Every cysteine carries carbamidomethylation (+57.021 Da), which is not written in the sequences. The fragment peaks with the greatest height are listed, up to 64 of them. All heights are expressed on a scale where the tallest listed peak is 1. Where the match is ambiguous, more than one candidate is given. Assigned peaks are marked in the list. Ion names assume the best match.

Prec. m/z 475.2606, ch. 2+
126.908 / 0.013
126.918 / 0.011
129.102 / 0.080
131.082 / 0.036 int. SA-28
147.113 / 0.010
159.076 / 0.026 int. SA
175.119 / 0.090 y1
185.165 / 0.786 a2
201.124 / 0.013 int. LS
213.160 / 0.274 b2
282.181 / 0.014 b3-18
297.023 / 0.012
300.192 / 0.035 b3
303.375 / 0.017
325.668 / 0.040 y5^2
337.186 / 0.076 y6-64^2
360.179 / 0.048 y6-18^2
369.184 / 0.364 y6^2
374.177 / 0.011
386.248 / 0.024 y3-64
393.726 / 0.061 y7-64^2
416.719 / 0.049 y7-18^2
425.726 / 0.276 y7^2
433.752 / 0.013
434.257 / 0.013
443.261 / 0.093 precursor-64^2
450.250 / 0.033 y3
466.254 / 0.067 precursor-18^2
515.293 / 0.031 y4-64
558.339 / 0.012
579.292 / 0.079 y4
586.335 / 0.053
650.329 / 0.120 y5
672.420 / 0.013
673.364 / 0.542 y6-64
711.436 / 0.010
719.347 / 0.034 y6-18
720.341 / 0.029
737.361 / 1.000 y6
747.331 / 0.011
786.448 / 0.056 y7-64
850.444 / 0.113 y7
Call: VLSAEM(+15.99)KR (99%)
PTMs: oxidation on M6 | Chemical formula: C39H72N12O13S | Mass error: +0.4 ppm | Share of listed intensity explained: 93% | Cleavages seen: 6 of 7 | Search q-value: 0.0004 | Protein match: Vesicle-associated membrane protein 7 (VAMP7, A0A2B4SX42) | Position in protein: 109-116 | Organism: Stylophora pistillata | Observed mass: 948.507 Da | Order not fixed by the main ion series: M6-K7

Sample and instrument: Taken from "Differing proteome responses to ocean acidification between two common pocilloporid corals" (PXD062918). Sample: Stylophora pistillata. Sample conditions: material: whole body tissue; treatment: seawater pCO2 ~940 ppm; time: 62 days; medium: seawater at 28 C; method: Q Exactive HF, label-free. Cleavage enzyme: trypsin. The data were collected using HCD fragmentation.